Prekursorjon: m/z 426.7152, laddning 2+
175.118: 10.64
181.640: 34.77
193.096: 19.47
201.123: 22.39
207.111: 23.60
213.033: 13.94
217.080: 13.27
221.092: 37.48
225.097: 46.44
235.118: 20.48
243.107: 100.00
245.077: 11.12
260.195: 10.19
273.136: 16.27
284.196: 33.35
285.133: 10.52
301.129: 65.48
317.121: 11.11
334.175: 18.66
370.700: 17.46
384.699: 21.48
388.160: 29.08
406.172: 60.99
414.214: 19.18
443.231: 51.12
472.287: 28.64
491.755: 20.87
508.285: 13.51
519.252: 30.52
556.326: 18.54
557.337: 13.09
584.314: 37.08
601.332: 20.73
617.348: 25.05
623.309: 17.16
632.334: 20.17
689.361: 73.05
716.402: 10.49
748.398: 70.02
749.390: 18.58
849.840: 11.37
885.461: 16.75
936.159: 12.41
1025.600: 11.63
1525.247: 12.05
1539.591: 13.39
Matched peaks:
y2 +HS 243.11
y3 +Y 406.17
y4 +I 519.25
y5 +L 632.33
y6 +G 689.36
b2 +YG 221.09
b3 +L 334.18
y2-18 225.10
y3-18 388.16
a2 193.10
int. GLI 284.20
int. IYH 414.21
Suggested sequence: YGLIYHS
Confidence: near certain
Not ruled out: n/a
PTMs: none; Elemental formula: C41H57N9O11; Bonds covered: 5 of 6; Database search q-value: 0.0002; From protein: Nucleolar protein 56 (NOP56, Q12460); Cleavage: one end was not made by the enzyme

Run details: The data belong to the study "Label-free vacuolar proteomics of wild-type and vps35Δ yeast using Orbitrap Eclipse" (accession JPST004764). The sample is from Saccharomyces cerevisiae. Vacuole isolation from stationary-phase cells; digestion with the Preomics iST kit; label-free DDA on an Orbitrap Eclipse with FAIMS (-45/-65 V); Proteome Discoverer search against UniProt yeast, 1% FDR. Sample conditions: strain: BY4741; material: isolated vacuoles; genotype: wild type; time: stationary phase. Proteolysis: trypsin. Peptides were fragmented with HCD and the spectra were recorded on Orbitrap Eclipse.